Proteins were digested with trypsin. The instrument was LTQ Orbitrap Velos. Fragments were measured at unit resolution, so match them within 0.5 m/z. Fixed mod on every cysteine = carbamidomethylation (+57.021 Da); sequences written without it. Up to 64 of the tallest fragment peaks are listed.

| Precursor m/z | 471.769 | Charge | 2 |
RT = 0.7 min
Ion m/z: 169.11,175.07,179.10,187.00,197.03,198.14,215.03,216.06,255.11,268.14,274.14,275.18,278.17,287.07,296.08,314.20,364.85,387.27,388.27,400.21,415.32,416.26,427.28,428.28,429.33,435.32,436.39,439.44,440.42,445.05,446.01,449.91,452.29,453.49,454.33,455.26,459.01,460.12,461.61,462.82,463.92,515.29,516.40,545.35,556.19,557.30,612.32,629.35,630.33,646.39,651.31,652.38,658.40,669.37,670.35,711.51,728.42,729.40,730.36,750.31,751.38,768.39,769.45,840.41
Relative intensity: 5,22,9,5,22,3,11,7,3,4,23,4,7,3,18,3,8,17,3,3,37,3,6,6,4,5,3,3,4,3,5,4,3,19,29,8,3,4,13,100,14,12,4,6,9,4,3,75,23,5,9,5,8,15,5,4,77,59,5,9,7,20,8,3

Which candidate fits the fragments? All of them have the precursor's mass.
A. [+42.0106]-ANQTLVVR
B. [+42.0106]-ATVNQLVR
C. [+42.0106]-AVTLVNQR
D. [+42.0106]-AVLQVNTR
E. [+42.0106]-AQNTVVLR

Answer: B
b and y ions matched to peaks: 5 for A, 14 for B, 8 for C, 5 for D and 5 for E.

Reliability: 99%
Explained peaks:
175.07 y1
187.00 a2
197.03 b2-18
215.03 b2
274.14 y2
296.08 b3-18
314.20 b3
364.85 y6(2+)
387.27 y3
388.27 y3+i
400.21 a4
415.32 y7(2+)
428.28 b4
462.82 precursor-18(2+)
515.29 y4
516.40 y4+i
556.19 b5
557.30 b5+i
612.32 y5-17
629.35 y5
630.33 y5+i
651.31 b6-18
669.37 b6
670.35 b6+i
728.42 y6
750.31 b7-18
768.39 b7
769.45 b7+i